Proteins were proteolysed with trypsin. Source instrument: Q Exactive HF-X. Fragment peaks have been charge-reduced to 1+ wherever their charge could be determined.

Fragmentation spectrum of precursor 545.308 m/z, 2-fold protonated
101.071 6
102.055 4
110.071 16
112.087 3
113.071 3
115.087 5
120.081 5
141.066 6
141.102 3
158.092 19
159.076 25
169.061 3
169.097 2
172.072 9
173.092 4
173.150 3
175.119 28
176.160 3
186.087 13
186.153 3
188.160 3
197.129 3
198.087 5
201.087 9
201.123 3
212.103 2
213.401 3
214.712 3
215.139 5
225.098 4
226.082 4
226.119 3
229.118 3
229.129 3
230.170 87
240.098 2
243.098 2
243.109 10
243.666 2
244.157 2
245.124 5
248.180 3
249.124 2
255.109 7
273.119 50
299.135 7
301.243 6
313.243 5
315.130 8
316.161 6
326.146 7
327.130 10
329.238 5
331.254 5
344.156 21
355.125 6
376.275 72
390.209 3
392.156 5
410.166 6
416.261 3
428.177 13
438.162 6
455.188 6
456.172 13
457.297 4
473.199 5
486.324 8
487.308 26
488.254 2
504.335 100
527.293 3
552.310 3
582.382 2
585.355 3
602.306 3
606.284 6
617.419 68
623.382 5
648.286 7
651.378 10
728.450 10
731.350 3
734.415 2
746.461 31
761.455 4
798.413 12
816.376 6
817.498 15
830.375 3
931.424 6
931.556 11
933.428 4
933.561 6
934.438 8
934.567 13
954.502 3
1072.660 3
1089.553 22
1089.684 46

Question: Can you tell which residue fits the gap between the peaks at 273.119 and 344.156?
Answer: For a gap of 71.037, the match is alanine (A), with residue mass 71.037.

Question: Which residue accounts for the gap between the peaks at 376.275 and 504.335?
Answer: Gap 128.060: glutamine (Q), residue mass 128.059.

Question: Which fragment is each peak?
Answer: {"y1": 376.275, "y2": 504.335, "y3": 617.419, "y4": 746.461, "y5": 817.498, "b2": 159.076, "b3": 273.119, "b4": 344.156, "b5": 473.199, "y2-H2O": 486.324, "y2-NH3": 487.308, "y4-H2O": 728.450, "b2-H2O": 141.066, "b3-H2O": 255.109, "b4-H2O": 326.146, "b4-NH3": 327.130, "b5-H2O": 455.188, "b5-NH3": 456.172, "a3": 245.124, "a4": 316.161, "internal NA-CO": 158.092, "internal GN": 172.072, "internal AE-CO": 173.092, "internal NA": 186.087, "internal AE": 201.087, "internal GNA": 243.109, "internal NAE": 315.130, "imm. Q": 101.071, "imm. E": 102.055, "intact tag": 230.170}

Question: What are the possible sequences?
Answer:
#1 TGNAEIQK[TMT6plex]: 99%

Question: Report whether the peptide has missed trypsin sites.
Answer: None.

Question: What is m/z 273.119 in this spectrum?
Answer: m/z 273.119 is identified as b3, representing the first 3 residues (TGN), charge 1+.